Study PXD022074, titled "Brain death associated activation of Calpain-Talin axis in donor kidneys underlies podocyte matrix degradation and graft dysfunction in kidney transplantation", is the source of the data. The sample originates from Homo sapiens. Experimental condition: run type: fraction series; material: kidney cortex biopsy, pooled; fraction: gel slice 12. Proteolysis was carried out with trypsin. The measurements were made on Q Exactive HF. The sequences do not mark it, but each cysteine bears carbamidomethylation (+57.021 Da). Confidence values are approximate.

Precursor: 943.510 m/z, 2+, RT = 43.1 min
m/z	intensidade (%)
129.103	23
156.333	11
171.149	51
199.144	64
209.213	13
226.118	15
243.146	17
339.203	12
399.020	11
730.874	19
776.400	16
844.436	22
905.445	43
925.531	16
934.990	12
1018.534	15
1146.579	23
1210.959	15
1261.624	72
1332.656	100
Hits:
1. VVLNKADQIETQQLMR | 0.99
Calculated mass: 1885.0091 Da
Bond coverage: 8 of 15
Order taken from the database: L3-N4, T11-R16
Peak annotations:
y(6)+	776.40
y(7)+	905.45
y(8)+	1018.53
y(9)+	1146.58
y(10)+	1261.62
y(11)+	1332.66
y(12)++	730.87
y(14)++	844.44
b(2)+	199.14
a(2)+	171.15
prec-NH3++	934.99